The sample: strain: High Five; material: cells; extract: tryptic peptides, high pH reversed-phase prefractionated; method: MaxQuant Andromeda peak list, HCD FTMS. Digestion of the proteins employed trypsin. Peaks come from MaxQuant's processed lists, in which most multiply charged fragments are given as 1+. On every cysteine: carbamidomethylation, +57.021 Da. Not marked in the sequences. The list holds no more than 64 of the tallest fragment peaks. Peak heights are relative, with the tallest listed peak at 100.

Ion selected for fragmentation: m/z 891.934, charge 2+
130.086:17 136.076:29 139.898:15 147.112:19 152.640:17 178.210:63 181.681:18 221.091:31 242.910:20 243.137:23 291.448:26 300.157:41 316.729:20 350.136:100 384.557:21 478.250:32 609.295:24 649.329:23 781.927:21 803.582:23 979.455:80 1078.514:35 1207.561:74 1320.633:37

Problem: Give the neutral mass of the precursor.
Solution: 1781.853 Da, obtained as 2 × (m/z − 1.00728).

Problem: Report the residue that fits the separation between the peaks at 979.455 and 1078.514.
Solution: Taking the difference yields 99.059, in agreement with valine (V), residue mass 99.068.

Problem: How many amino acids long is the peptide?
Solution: Length: 16 residues.

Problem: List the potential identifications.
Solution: YGELLEVGNQAMTETK
Conf.: secure
Lower-ranked matches: none

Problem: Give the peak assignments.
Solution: y1-NH3 = 130.086, immonium Y = 136.076, y1 = 147.112, b2 = 221.091, int GEL = 300.157, b3 = 350.136, y4 = 478.250, y5 = 609.295, y9 = 979.455, y10 = 1078.514, y11 = 1207.561, y12 = 1320.633

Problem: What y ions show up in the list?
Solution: y1, y4, y5, y9, y10, y11 and y12.

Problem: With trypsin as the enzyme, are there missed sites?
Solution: It has none.

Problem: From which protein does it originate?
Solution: DNA-directed RNA polymerase (LOC113497213, A0A7E5VWG7, Trichoplusia ni), residues 81 to 96.

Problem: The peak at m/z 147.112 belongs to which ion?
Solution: At m/z 147.112: y1, corresponding to the last residue (K), charge 1+.